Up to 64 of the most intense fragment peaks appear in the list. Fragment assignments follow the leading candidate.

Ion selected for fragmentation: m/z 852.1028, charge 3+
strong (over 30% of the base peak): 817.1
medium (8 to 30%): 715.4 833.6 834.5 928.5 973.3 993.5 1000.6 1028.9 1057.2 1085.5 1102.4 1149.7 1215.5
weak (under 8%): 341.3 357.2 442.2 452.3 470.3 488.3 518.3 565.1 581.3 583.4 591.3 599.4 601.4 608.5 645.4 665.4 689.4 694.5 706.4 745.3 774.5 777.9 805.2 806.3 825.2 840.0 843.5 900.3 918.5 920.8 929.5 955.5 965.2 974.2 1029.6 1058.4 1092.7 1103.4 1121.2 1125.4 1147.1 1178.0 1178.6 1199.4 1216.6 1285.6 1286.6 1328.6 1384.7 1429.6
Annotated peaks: 357.2 (a4); 470.3 (a5); 591.3 (y5); 608.5 (b7-H2O); 777.9 (y14++); 805.2 (y7); 834.5 (y15-H2O++); 843.5 (y15++); 918.5 (y8); 965.2 (y17++); 973.3 (b19-H2O++); 993.5 (y18++); 1000.6 (b10); 1028.9 (y19++); 1085.5 (y20++); 1121.2 (y21++); 1147.1 (b22++); 1384.7 (y12)
Match: AQNAIAGE[+57.0215]GMGISHELITLEISSR
Confidence: 0.30
Close rivals: AQNAIAGEGMGISH[+57.0215]ELITLEISSR - 0.15; AQNAIAGEGM[+57.0215]GISHELITLEISSR - 0.15; AQNAIAGEGMGISHE[+57.0215]LITLEISSR - 0.05
The fragments leave the site open.
Neutral mass: 2553.287 Da

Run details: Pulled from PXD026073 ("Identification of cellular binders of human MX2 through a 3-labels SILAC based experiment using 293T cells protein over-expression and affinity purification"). Biological source: Homo sapiens. Sample details: strain: 293T; material: cell lysate; extract: streptavidin affinity purification. The peptides come from proteins digested with trypsin. Mass spectrometer: LTQ Orbitrap Velos. MS2 resolution: low (0.5 m/z tolerance).